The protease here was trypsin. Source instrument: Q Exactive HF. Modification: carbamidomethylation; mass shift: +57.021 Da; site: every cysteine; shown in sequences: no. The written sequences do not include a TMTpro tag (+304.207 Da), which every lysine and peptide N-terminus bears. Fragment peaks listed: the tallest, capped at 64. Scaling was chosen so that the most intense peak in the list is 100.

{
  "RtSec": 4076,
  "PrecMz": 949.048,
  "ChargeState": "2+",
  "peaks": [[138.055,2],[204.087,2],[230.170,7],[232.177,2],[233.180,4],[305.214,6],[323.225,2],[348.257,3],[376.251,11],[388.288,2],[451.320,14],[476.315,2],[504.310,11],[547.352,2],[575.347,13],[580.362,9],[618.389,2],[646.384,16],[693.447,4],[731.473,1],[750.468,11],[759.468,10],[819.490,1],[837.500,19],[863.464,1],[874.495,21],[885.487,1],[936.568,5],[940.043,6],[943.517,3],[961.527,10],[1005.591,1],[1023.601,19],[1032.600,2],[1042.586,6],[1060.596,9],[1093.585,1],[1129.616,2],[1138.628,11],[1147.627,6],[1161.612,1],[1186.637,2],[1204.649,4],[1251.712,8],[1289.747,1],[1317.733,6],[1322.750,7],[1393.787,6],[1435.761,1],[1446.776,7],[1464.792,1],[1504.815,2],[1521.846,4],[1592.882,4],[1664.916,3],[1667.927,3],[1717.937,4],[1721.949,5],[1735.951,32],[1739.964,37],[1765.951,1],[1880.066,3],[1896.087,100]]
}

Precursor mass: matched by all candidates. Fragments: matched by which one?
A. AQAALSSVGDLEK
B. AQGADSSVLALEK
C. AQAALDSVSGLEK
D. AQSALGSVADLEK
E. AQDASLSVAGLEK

Chosen: C (AQAALDSVSGLEK).

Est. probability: 99%
Ion assignments: 305.214: whole tag, 348.257: a1, 376.251: b1, 451.320: y1, 476.315: a2, 504.310: b2, 547.352: a3, 575.347: b3, 580.362: y2, 618.389: a4, 646.384: b4, 693.447: y3, 731.473: a5, 750.468: y4, 759.468: b5, 819.490: y5-H2O, 837.500: y5, 874.495: b6, 936.568: y6, 940.043: parent-H2O^2+, 943.517: b7-H2O, 961.527: b7, 1005.591: y7-H2O, 1023.601: y7, 1032.600: a8, 1042.586: b8-H2O, 1060.596: b8, 1129.616: b9-H2O, 1138.628: y8, 1147.627: b9, 1186.637: b10-H2O, 1204.649: b10, 1251.712: y9, 1289.747: a11, 1317.733: b11, 1322.750: y10, 1393.787: y11, 1446.776: b12, 1504.815: y12-NH3, 1521.846: y12